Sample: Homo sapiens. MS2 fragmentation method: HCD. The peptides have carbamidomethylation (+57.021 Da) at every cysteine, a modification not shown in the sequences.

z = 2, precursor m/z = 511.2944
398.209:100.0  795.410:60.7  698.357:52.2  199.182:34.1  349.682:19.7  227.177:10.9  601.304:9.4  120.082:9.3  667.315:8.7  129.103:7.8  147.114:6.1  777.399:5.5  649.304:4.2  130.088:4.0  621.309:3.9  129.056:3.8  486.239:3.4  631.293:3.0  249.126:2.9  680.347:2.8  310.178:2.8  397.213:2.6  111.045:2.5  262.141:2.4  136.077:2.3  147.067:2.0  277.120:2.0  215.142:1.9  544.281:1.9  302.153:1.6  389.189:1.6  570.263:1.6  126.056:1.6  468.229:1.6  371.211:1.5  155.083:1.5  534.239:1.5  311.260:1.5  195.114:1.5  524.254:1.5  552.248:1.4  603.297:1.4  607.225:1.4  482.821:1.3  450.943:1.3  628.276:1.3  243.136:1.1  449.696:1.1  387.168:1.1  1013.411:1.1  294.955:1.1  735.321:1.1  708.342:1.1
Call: LLPPGFSYK
Confidence: 99%
PTMs: none; Elemental formula: C51H76N10O12; Calculated monoisotopic mass: 1020.5644 Da; Explained intensity: 85%; Bonds covered: 7 of 8; Protein: Transcription factor SOX-5 (SOX5, P35711); Location: 299-307; Organism: Homo sapiens
Fragment assignments:
398.209:100.0(y7 2+)  795.410:60.7(y7)  698.357:52.2(y6)  199.182:34.1(a2)  349.682:19.7(y6 2+)  227.177:10.9(b2)  601.304:9.4(y5)  120.082:9.3(immonium F)  667.315:8.7(?)  129.103:7.8(y1-H2O)  147.114:6.1(y1)  777.399:5.5(y7-H2O)  649.304:4.2(int PPGFSY)  130.088:4.0(y1-NH3)  621.309:3.9(?)  129.056:3.8(?)  486.239:3.4(int PPGFS)  631.293:3.0(?)  249.126:2.9(?)  680.347:2.8(y6-H2O)  310.178:2.8(y2)  397.213:2.6(y3)  111.045:2.5(?)  262.141:2.4(?)  136.077:2.3(immonium Y)  147.067:2.0(?)  277.120:2.0(?)  215.142:1.9(?)  544.281:1.9(y4)  302.153:1.6(int PGF)  389.189:1.6(?)  570.263:1.6(?)  126.056:1.6(?)  468.229:1.6(?)  371.211:1.5(?)  155.083:1.5(int PG)  534.239:1.5(?)  311.260:1.5(?)  195.114:1.5(int PP)  524.254:1.5(?)  552.248:1.4(int PGFSY)  603.297:1.4(?)  607.225:1.4(?)  482.821:1.3(?)  450.943:1.3(?)  628.276:1.3(?)  243.136:1.1(?)  449.696:1.1(?)  387.168:1.1(?)  1013.411:1.1(?)  294.955:1.1(?)  735.321:1.1(?)  708.342:1.1(?)